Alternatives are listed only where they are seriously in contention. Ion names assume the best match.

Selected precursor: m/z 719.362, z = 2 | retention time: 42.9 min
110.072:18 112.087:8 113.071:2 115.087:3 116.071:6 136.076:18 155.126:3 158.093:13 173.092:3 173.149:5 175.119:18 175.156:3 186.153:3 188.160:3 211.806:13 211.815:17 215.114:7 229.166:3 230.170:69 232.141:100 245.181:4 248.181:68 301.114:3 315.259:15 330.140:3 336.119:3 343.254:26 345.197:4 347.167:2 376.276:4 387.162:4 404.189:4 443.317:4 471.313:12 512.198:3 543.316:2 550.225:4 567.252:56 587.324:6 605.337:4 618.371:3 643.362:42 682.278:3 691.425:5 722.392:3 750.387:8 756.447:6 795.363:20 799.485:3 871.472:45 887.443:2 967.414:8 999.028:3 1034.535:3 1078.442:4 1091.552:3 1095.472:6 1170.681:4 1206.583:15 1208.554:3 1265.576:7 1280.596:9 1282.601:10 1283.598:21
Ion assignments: y(1) at 175.119 | y(2) at 232.141 | y(3) at 347.167 | y(4) at 404.189 | y(5) at 567.252 | y(6) at 682.278 | y(7) at 795.363 | y(9) at 967.414 | y(10) at 1095.472 | b(1) at 343.254 | b(2) at 471.313 | b(4) at 643.362 | b(5) at 756.447 | b(6) at 871.472 | b(7) at 1034.535 | b(8) at 1091.552 | b(9) at 1206.583 | y(1)-NH3 at 158.093 | y(2)-NH3 at 215.114 | y(3)-NH3 at 330.140 | y(4)-NH3 at 387.162 | y(5)-NH3 at 550.225 | y(10)-NH3 at 1078.442 | a(1) at 315.259 | a(2) at 443.317 | int. QGD at 301.114 | int. DYG at 336.119 | immonium R-NH3 at 112.087 | immonium Y at 136.076 | tag ion at 230.170
Peptide call: [TMT6plex]-LQGDIDYGDGR
Conf.: 99%
Modifications: a TMT 6/10/11-plex tag on the N-terminus | Elemental formula: C58[13C]4H97N16[15N]O22 | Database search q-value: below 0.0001 | From protein: Nitrate/nitrite binding protein NrtA (nrtA, P38043) | Location: 328-338 | Organism: Synechococcus elongatus | Order not fixed by the main ion series: G3-D4

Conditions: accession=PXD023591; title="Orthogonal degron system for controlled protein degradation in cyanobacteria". The analysed material came from Synechococcus elongatus PCC 7942 = FACHB-805. Sample conditions: strain: PCC 7942; method: TMT labelling, nanoLC-MS/MS Q Exactive HF-X, HCD DDA; mixed conditions: uninduced, 2 h induced, 4 h induced degron system (3 replicates each). Cleaved with trypsin.